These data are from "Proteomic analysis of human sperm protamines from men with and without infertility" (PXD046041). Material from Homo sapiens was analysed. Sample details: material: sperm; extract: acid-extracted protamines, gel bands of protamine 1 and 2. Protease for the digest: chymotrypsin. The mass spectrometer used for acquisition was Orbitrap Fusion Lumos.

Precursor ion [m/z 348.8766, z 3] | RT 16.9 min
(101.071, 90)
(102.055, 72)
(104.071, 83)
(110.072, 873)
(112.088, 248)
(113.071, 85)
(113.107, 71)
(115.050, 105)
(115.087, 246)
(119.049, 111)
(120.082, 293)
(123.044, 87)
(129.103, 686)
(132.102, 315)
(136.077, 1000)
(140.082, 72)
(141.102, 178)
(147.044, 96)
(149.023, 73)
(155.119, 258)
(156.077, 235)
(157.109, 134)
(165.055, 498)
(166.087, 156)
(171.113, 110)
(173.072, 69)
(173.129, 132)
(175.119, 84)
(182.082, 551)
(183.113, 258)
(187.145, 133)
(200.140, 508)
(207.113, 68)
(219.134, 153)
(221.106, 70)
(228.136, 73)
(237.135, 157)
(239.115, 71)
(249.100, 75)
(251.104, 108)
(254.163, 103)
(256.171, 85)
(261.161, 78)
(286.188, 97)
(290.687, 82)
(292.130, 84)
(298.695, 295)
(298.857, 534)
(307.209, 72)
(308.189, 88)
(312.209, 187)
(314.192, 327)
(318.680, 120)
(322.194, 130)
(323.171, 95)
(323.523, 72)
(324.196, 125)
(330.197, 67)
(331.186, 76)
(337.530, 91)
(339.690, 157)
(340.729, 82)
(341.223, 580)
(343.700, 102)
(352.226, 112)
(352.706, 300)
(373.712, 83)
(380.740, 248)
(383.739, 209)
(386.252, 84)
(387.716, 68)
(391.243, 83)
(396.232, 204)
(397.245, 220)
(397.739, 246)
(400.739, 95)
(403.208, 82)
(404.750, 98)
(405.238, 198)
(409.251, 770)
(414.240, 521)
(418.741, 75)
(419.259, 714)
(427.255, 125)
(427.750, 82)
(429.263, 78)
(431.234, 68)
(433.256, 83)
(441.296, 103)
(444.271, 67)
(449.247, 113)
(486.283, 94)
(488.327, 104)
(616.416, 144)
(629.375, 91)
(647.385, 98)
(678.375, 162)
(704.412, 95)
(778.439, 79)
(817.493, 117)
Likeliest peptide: NLGGSKRISI (near certain, 99%)
Modified residues: none
Calculated monoisotopic mass: 1043.6087 Da
Precursor mass error: -0.7 ppm
Intensity explained: 18%
Cleavages seen: 7 of 9
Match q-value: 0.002
Protein match: Keratin, type II cytoskeletal 5 (KRT5, P13647)
Taxon: Homo sapiens
Neutral mass: 1043.608 Da
Order not fixed by the main ion series: N1-L2, R7-I8
Annotated peaks: 409.251 (y8^2) | 200.140 (a2) | 132.102 (y1) | 380.740 (y7^2) | 112.088 (immonium R-NH3) | 405.238 (b8-NH3^2) | 219.134 (y2) | 616.416 (y5) | 817.493 (y8) | 352.226 (y6^2) | 488.327 (y4) | 254.163 (y7^3) | 404.750 (b8-H2O^2) | 400.739 (y8-NH3^2) | 228.136 (b2)